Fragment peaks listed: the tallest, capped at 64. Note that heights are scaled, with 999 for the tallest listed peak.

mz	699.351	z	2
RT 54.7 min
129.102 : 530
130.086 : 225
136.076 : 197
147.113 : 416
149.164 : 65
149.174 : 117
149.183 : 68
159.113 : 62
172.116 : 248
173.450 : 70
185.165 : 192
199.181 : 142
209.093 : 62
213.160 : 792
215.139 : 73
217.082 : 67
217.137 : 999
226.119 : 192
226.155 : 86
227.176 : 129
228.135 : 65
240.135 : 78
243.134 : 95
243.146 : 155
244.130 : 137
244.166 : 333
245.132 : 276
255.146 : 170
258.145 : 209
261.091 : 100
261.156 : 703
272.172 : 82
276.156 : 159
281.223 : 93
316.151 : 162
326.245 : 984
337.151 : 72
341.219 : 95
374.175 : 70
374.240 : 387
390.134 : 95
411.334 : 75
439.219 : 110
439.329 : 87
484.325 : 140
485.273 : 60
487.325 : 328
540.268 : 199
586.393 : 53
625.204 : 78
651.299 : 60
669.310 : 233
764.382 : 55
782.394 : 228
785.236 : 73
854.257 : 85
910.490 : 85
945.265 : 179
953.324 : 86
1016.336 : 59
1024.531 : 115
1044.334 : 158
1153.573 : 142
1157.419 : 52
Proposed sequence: MLENKIETYEK
How sure: 0.99
Formula: C61H100N14O21S; Theoretical neutral mass: 1396.6908 Da; Share of listed intensity explained: 36%; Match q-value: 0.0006; Protein's organism: Fusobacterium nucleatum
Explained peaks:
  147.113 y1
  276.156 y2
  439.219 y3
  540.268 y4
  669.310 y5
  782.394 y6
  910.490 y7
  1024.531 y8
  1153.573 y9
  245.132 b2
  374.175 b3
  129.102 y1-H2O
  130.086 y1-NH3
  258.145 y2-H2O
  651.299 y5-H2O
  764.382 y6-H2O
  217.137 a2
  485.273 int(LENK)
  136.076 Y immonium

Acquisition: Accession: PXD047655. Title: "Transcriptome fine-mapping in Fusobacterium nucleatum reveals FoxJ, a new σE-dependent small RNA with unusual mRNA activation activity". The sample was taken from Fusobacterium nucleatum subsp. nucleatum ATCC 23726. Sample details: strain: ATCC 23726; material: cells; genome: NZ_CP028109.1. Enzymatic digestion was performed using trypsin. Peptides were fragmented with HCD and the spectra were recorded on Orbitrap Fusion.